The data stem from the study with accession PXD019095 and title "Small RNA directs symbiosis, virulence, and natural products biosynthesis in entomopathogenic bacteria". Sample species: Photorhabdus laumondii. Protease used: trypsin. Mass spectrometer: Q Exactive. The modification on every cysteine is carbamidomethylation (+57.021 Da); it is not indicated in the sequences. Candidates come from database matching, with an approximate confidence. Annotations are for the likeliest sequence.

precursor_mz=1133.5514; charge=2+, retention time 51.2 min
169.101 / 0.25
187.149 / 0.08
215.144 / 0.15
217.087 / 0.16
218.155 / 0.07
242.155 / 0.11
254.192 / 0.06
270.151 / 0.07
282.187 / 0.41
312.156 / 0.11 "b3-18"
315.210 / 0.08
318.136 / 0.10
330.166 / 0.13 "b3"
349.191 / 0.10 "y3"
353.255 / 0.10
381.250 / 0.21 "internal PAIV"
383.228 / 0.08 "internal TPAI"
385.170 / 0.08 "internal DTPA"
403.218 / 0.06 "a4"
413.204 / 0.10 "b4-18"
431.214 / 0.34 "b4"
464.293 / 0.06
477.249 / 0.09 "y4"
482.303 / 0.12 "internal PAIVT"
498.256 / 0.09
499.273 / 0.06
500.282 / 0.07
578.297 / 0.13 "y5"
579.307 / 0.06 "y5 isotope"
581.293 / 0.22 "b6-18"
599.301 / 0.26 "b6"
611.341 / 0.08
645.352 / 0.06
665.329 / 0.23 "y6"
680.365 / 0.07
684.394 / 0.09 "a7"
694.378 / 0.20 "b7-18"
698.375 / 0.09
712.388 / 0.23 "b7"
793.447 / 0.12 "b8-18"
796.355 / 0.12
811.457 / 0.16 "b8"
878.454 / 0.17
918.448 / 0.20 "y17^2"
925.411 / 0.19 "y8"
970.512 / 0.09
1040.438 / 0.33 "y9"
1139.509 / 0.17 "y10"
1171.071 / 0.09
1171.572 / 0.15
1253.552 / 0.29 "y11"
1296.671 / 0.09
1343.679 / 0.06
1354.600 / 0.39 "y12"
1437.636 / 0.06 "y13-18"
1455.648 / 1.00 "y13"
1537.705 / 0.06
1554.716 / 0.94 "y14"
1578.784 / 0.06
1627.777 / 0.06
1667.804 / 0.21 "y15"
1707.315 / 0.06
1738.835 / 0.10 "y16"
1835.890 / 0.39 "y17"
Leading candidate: LTDTPAIVTTNVDEMSTQMAK (prob. 99%)
Modifications: none
Chemical formula: C94H160N24O36S2
Mass error: +0.6 ppm
Cleavages seen: 15 of 20
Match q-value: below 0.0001
Precursor neutral mass: 2265.088 Da
Order taken from the database: L1-D3, E14-M15, M19-K21